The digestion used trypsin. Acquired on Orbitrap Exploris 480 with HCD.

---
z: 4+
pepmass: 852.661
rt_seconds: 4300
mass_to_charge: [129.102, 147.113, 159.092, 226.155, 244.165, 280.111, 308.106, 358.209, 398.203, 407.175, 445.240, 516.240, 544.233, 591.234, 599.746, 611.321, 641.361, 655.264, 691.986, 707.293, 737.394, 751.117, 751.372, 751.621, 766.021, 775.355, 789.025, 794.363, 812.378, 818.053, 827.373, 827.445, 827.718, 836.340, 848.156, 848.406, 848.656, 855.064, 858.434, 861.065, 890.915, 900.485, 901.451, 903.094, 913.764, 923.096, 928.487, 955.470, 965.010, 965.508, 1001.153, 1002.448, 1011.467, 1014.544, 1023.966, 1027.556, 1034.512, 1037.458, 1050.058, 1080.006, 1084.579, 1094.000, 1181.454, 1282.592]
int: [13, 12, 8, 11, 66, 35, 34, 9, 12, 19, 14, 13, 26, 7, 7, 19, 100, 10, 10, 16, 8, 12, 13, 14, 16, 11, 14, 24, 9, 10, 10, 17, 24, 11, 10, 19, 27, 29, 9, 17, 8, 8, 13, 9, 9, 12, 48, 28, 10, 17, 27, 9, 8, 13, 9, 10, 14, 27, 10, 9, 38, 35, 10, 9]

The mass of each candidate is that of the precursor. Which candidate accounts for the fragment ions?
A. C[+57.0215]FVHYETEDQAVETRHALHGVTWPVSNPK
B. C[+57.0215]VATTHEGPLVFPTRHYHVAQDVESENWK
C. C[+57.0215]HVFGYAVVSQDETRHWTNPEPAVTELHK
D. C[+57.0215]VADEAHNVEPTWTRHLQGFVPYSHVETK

Choice A, C[+57.0215]FVHYETEDQAVETRHALHGVTWPVSNPK.

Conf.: 0.99
Peak annotations:
ion	m/z
y1-H2O	129.102
y1	147.113
imm W	159.092
y2-H2O	226.155
y2	244.165
a2	280.111
b2	308.106
y3	358.209
internal PVSN	398.203
b3	407.175
y4	445.240
a4	516.240
b4	544.233
b9++	591.234
y11++	611.321
y6	641.361
b10++	655.264
b5	707.293
y26++++	751.117
y26++++ iso1	751.372
y26++++ iso2	751.621
b19+++	775.355
b20+++	794.363
y7	827.445
b6	836.340
precursor-H2O++++	848.156
precursor-NH3++++	848.406
precursor-NH3++++ iso1	848.656
b22+++	861.065
y16++	900.485
b23+++	923.096
y8	928.487
y25+++	955.470
y17++	965.010
y17++ iso1	965.508
y26+++	1001.153
y18++	1014.544
y9	1027.556
b17++	1037.458
y19++	1050.058
y10	1084.579
b18++	1094.000
b9	1181.454
b22-NH3++	1282.592